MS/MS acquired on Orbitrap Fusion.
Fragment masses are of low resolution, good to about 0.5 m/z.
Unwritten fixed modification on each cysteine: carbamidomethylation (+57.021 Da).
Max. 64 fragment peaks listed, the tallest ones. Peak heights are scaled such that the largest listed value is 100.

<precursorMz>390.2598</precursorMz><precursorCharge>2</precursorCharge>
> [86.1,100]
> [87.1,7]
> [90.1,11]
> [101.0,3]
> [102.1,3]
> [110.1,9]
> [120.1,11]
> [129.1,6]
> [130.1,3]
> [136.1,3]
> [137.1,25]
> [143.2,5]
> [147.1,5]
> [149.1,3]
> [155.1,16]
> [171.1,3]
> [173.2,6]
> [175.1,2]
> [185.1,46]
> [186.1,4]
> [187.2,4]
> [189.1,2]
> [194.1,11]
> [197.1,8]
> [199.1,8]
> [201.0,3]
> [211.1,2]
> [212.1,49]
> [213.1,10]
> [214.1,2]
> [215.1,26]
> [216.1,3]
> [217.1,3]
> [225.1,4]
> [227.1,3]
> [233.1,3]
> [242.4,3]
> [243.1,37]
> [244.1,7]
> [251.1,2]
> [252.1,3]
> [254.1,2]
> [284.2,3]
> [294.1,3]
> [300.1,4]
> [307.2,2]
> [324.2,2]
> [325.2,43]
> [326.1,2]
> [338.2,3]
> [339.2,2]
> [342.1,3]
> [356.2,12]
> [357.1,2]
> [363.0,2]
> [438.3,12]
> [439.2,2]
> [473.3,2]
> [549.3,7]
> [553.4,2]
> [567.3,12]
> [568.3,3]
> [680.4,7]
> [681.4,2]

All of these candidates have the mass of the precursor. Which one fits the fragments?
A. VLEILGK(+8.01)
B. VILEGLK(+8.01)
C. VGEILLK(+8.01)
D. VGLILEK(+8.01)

It is A, VLEILGK(+8.01).

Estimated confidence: almost certain, 99%
Peak identities: {"86.1": "Imm-L/I", "137.1": "y1-H2O", "155.1": "y1", "185.1": "a2", "194.1": "y2-H2O", "212.1": "y2", "307.2": "y3-H2O", "324.2": "b3-H2O", "325.2": "y3", "342.1": "b3", "438.3": "y4", "439.2": "y4 iso1", "549.3": "y5-H2O", "567.3": "y5", "680.4": "y6", "681.4": "y6 iso1"}